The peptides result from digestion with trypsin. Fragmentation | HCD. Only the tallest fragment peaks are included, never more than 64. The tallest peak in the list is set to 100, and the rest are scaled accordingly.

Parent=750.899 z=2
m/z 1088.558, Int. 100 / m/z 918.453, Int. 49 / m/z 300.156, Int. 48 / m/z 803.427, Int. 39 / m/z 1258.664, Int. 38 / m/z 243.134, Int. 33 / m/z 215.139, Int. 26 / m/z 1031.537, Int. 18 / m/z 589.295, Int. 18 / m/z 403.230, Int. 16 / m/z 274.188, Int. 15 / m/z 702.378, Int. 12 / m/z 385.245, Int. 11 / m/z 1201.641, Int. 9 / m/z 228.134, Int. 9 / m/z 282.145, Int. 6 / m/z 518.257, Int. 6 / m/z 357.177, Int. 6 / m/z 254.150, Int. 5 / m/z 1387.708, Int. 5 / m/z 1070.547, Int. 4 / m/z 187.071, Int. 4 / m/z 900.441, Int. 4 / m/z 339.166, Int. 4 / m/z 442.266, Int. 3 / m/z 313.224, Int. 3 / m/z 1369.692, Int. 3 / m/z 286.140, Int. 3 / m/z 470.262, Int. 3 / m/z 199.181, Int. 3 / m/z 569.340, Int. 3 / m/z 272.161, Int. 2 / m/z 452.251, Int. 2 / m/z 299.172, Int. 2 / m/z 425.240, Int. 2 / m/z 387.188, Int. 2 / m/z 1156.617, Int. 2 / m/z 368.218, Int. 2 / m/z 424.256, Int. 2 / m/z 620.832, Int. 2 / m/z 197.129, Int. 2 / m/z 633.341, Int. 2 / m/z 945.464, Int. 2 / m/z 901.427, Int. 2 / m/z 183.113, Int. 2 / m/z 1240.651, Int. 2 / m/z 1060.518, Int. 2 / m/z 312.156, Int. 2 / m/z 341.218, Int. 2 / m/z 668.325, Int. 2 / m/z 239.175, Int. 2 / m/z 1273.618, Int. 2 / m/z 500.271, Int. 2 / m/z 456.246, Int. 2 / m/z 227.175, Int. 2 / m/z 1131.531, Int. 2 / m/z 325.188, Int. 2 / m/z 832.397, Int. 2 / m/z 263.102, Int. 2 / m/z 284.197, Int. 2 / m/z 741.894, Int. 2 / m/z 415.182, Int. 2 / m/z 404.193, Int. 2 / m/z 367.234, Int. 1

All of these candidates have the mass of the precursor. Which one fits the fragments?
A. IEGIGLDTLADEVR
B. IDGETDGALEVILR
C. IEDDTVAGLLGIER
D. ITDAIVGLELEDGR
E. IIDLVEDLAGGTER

Option A.

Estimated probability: 0.99
Matched peaks: 187.07 [int. EG], 215.14 [a2], 228.13 [int. GIG], 243.13 [b2], 272.16 [a3], 274.19 [y2], 282.15 [b3-H2O], 284.20 [int. IGL], 286.14 [int. GLD], 300.16 [b3], 341.22 [int. GIGL], 357.18 [int. EGIG], 387.19 [int. GLDT], 403.23 [y3], 415.18 [int. ADEV], 442.27 [a5], 452.25 [b5-H2O], 470.26 [b5], 518.26 [y4], 589.30 [y5], 620.83 [y12-H2O^2], 702.38 [y6], 741.89 [p-H2O^2], 803.43 [y7], 900.44 [y8-H2O], 901.43 [y8-NH3], 918.45 [y8], 1031.54 [y9], 1070.55 [y10-H2O], 1088.56 [y10], 1201.64 [y11], 1240.65 [y12-H2O], 1258.66 [y12], 1369.69 [y13-H2O], 1387.71 [y13]